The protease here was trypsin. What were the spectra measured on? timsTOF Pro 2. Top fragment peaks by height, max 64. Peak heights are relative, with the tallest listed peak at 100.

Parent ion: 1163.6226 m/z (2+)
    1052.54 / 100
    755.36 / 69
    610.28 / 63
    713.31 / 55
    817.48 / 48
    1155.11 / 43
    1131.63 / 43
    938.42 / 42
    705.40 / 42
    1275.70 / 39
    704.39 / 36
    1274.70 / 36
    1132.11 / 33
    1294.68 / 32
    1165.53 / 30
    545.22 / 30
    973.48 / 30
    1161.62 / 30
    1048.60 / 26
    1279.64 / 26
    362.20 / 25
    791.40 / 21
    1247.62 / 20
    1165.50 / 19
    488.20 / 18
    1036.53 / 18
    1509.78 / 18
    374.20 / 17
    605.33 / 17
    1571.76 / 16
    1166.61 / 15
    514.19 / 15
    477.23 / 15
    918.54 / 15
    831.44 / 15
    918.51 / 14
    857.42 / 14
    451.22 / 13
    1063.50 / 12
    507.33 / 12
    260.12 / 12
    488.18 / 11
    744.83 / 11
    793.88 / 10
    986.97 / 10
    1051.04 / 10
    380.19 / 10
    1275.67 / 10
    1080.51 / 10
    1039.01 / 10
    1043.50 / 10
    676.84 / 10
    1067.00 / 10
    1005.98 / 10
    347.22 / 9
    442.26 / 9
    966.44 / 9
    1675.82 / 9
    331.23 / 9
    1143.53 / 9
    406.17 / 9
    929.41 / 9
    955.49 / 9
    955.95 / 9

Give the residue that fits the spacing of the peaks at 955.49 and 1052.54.
The peaks are 97.05 apart, matching proline (P) with residue mass 97.05.

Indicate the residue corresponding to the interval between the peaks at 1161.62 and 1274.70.
The gap comes to 113.08. The residue that fits is leucine or isoleucine (L/I), residue mass 113.08.

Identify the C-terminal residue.
K, lysine.

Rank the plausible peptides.
VKDVYVITDQIPVFVTM[Oxidation]SQK
Estimated probability: 99%

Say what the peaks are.
1052.54 y9
610.28 y5
817.48 b7
1155.11 parent-NH3(2+)
1131.63 parent-CH4SO(2+)
1275.70 b11 iso1
704.39 b6
1274.70 b11
1161.62 b10
362.20 y3
1509.78 y13
605.33 b5
477.23 int. DVYV
918.54 b8
1275.67 y11-H2O
442.26 b4
955.49 y8

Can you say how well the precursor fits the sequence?
Theoretical m/z = 1163.6218, thus error = +0.7 ppm.

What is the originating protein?
Transmembrane glycoprotein NMB (Gpnmb, Q99P91), residues 226 to 245.

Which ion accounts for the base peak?
The ion at m/z 1052.54 is y9, corresponding to the last 9 residues (PVFVTMSQK), charge 1+.